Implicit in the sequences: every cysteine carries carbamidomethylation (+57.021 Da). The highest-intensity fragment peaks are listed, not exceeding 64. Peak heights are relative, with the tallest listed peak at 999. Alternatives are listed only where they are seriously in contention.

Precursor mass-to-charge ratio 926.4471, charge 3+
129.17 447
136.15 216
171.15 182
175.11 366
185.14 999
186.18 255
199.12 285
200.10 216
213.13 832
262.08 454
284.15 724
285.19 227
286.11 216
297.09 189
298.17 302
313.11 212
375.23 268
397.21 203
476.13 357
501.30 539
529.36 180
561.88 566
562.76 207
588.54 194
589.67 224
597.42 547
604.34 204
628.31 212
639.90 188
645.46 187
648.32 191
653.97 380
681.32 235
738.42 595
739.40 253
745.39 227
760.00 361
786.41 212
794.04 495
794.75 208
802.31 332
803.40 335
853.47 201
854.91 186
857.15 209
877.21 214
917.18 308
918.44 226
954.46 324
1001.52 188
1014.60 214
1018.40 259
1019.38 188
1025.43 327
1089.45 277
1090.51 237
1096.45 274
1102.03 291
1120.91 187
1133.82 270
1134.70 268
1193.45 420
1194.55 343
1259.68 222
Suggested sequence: LGLEPGMTLLDIGCGWGACMARAAEK 0.60 / another sequence or form 0.40
Measured neutral mass: 2776.319 Da
What each peak is: 129.17 y1-H2O, 171.15 b2, 284.15 b3, 628.31 y6-NH3, 645.46 y6, 877.21 y16++ or b17-H2O++, 918.44 y8-H2O, 1001.52 b19++, 1025.43 b10

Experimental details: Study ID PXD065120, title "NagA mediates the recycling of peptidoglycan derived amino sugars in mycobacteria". Sample: Mycolicibacterium smegmatis. Digestion: trypsin. Spectra were acquired on Orbitrap Fusion. Fragment m/z values are accurate only to about 0.5.